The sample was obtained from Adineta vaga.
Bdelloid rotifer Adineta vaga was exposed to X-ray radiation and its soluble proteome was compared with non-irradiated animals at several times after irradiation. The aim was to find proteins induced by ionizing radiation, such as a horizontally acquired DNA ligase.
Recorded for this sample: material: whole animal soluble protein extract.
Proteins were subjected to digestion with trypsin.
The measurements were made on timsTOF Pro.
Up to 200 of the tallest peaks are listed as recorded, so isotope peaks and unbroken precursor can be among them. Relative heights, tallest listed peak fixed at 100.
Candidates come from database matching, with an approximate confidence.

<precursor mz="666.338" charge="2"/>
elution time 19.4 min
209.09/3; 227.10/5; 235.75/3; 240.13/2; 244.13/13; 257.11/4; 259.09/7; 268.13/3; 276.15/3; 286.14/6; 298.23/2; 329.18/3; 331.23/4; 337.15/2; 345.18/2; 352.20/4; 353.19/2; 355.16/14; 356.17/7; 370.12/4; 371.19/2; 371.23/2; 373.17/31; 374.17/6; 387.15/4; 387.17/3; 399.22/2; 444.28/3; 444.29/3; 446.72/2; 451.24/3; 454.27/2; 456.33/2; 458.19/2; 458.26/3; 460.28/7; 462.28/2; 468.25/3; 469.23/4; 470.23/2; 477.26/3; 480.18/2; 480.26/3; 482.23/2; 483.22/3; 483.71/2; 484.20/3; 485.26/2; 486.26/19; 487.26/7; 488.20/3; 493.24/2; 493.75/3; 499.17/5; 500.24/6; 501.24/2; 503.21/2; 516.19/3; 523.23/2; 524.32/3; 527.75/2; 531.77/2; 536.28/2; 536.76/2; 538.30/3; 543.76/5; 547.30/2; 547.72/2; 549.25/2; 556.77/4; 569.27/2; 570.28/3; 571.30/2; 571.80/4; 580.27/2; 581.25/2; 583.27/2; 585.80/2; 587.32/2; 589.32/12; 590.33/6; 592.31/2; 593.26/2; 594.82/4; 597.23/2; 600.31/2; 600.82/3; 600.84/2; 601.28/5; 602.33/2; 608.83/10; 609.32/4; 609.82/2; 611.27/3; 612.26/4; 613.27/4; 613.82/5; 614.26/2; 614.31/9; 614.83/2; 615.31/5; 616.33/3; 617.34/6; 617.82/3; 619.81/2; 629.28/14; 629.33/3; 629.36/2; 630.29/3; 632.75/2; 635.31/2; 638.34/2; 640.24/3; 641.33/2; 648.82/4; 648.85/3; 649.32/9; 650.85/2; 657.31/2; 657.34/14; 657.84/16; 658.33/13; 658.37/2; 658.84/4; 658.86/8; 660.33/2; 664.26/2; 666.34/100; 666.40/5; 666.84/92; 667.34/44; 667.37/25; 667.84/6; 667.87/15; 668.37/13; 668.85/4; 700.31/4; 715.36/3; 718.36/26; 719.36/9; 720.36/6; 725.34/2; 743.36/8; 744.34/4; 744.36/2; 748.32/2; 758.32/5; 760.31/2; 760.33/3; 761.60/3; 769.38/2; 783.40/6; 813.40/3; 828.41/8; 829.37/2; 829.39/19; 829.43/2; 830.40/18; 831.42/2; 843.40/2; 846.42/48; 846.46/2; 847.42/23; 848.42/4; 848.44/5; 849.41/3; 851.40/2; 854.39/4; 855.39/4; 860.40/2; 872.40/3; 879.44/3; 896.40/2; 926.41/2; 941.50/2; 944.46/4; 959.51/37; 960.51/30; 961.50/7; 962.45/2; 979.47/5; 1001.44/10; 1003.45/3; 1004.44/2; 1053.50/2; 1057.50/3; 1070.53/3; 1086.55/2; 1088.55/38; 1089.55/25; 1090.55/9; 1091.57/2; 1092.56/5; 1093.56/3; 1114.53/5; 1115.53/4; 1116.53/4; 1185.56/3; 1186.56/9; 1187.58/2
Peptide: DKEIQEEELAK
ID confidence: near certain
Molecular formula: C56H94N14O23; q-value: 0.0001; Neutral mass: 1330.661 Da; Stretches of unproven order: none
Peak assignments: 227.10 b2-NH3; 244.13 b2; 259.09 internal-EE; 331.23 y3; 345.18 a3; 355.16 b3-H2O; 356.17 b3-H2O M+1; 371.19 internal-EIQ; 371.23 internal-KEI; 373.17 b3; 374.17 b3 M+1; 387.15 internal-QEE; 458.26 a4; 460.28 y4; 468.25 b4-H2O; 469.23 b4-NH3; 470.23 b4-NH3 M+1; 480.26 y8(2+); 486.26 b4; 487.26 b4 M+1; 500.24 internal-EIQE; 501.24 internal-EIQE M+1; 516.19 internal-QEEE; 549.25 b9-NH3(2+); 571.30 y5-H2O; 589.32 y5; 600.31 y10-NH3(2+); 608.83 y10(2+); 609.32 y10(2+) M+1; 609.82 y10(2+) M+2; 614.31 b5; 615.31 b5 M+1; 657.34 p-H2O(2+); 657.84 p-H2O(2+) M+1; 666.34 p(2+); 666.84 p(2+) M+1; 667.34 p(2+) M+2; 667.84 p(2+) M+3; 715.36 a6; 718.36 y6; 719.36 y6 M+1; 720.36 y6 M+2; 725.34 b6-H2O; 743.36 b6; 744.36 b6 M+1; 828.41 y7-H2O; 829.39 y7-NH3; 830.40 y7-NH3 M+1; 846.42 y7; 847.42 y7 M+1; 854.39 b7-H2O; 855.39 b7-NH3; 872.40 b7; 941.50 y8-H2O; 959.51 y8; 960.51 y8 M+1; 961.50 y8 M+2; 1001.44 b8; 1070.53 y9-H2O; 1088.55 y9; 1089.55 y9 M+1; 1090.55 y9 M+2; 1114.53 b9; 1115.53 b9 M+1; 1185.56 b10